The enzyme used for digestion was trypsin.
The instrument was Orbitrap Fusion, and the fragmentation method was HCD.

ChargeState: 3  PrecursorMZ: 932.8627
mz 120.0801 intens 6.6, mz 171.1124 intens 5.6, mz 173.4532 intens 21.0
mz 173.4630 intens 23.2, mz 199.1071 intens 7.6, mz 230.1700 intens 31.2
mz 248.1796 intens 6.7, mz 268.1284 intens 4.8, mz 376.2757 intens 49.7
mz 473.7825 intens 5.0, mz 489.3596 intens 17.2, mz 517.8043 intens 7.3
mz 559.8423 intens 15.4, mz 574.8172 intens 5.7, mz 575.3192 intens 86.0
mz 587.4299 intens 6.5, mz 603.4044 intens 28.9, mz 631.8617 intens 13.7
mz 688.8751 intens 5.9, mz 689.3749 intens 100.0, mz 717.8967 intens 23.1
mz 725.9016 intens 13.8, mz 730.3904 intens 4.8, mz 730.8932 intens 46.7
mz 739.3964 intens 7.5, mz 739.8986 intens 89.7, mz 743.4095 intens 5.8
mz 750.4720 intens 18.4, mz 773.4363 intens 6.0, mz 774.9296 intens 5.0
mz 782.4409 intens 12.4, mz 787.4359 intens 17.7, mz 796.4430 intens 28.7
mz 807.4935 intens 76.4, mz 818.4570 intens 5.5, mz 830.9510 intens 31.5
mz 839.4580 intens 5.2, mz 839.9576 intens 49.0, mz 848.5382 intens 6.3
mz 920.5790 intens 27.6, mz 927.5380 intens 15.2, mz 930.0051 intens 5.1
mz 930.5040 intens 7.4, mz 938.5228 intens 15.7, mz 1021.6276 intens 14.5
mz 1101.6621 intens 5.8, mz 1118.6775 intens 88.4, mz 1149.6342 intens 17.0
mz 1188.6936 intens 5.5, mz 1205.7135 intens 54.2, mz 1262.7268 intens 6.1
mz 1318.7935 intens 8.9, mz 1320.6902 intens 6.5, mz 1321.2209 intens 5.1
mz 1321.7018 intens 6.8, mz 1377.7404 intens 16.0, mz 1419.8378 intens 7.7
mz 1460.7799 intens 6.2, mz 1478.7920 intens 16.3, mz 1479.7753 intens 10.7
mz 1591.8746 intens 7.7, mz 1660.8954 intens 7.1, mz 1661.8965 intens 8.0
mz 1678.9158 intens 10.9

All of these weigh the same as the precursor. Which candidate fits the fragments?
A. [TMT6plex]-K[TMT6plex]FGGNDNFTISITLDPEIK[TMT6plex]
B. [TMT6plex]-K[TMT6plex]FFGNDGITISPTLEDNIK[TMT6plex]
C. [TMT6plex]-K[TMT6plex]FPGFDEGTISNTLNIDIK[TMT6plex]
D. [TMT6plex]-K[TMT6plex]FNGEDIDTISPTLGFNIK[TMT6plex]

Candidate D. b and y ions with a match: 4 for A, 5 for B, 3 for C and 27 for D.

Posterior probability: 0.99
Labelled peaks: b8^2+ = 689.37; b9^2+ = 739.90; y8 = 1118.68; b6^2+ = 575.32; y5 = 807.49; y9 = 1205.71; y1 = 376.28; b11^2+ = 839.96; b9-H2O^2+ = 730.89; b11-H2O^2+ = 830.95; whole tag = 230.17; y3 = 603.40; b10^2+ = 796.44; y6 = 920.58; y4 = 750.47; b10-H2O^2+ = 787.44; y2 = 489.36; b6 = 1149.63; b9 = 1478.79; b8 = 1377.74; y8^2+ = 559.84; y7 = 1021.63; b7^2+ = 631.86; b11 = 1678.92; y10 = 1318.79; b11-H2O isotope = 1661.90; y11 = 1419.84; b10 = 1591.87; internal-PT = 199.11; b13-H2O^2+ isotope = 930.50; b5^2+ = 517.80; b11-H2O = 1660.90; imm(F) = 120.08; b1 = 587.43; b3 = 848.54; b9-H2O = 1460.78; b7 = 1262.73; y8-NH3 = 1101.66; internal-LG = 171.11; y9-NH3 = 1188.69; b13-H2O^2+ = 930.01